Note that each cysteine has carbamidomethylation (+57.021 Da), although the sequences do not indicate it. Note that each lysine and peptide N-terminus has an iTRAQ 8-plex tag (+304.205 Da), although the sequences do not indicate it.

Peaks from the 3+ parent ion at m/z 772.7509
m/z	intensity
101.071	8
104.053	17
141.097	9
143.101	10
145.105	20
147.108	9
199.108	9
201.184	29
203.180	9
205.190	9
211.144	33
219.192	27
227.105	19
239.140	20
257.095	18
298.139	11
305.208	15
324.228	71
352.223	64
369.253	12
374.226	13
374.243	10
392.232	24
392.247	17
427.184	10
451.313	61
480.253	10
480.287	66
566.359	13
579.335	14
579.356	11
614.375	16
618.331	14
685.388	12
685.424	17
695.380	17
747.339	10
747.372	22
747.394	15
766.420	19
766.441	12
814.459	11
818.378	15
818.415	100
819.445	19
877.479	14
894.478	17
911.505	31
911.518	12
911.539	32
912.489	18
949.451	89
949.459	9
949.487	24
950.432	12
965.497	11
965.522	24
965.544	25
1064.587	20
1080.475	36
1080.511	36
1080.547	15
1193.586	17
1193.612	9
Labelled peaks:
y1	451.31
y2	614.38
y3	685.42
y4	814.46
y5	911.52
b1	392.25
b3	618.33
b4	747.37
b5	818.42
b6	949.46
b7	1080.51
b8	1193.59
y5-NH3	894.48
internal PEA	298.14
internal PEEA	427.18
immonium M	104.05
ID: SPEEAMMILVPEAYK, 0.99
Calculated monoisotopic mass: 2315.2367 Da
Matched intensity: 27%
Bonds covered: 12 of 14
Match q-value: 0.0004

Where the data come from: The sample material stems from Arachis hypogaea. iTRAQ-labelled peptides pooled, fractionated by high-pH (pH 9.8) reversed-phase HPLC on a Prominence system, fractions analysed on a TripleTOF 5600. Sample details: run type: fraction series; material: shell; extract: high-pH reversed-phase peptide fraction; itraq channels: mixed treatment conditions. The proteins were cleaved with trypsin. Tandem mass spectra were obtained on TripleTOF 5600.